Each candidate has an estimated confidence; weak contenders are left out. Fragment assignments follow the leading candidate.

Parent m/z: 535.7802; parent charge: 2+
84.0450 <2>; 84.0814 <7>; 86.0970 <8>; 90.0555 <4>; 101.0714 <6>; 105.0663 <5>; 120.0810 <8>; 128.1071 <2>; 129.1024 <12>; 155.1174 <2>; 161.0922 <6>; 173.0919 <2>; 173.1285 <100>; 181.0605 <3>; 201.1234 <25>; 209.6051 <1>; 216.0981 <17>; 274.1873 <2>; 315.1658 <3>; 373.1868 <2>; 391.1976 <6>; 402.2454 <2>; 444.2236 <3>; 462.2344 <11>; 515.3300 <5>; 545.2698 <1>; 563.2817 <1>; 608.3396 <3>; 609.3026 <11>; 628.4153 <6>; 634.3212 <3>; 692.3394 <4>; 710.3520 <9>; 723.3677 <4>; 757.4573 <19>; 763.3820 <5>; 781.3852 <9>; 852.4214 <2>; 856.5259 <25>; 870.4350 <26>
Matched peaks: 90.06 = y1 +A, 161.09 = y2 +A, 608.34 = y6, 723.37 = y7 +D, 870.44 = y8 +F, 201.12 = b2 +TV, 391.20 = y4-H2O, 462.23 = y5-H2O, 852.42 = y8-H2O, 173.13 = a2, 173.09 = int(TA), 84.08 = immonium K-NH3, 120.08 = immonium F
Best hit: TVFDKAFTAA
Estimated probability: 0.99
PTMs: none
Calculated monoisotopic mass: 1069.5444 Da
Source protein: Mucin-16 (MUC16, Q8WXI7)
Location: 6385-6394
Taxon: Homo sapiens
Measured neutral mass: 1069.546 Da
Further peaks fit a co-eluting peptide: SQVEILQRV [z=2] - 216.10 = b2, 274.19 = y2, 315.17 = b3, 402.25 = y3, 515.33 = y4, 628.42 = y5, 757.46 = y6, 856.53 = y7

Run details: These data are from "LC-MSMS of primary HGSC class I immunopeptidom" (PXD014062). Source species: Homo sapiens. Digestion: none; peptides measured without protease treatment. Data were collected on Q Exactive HF.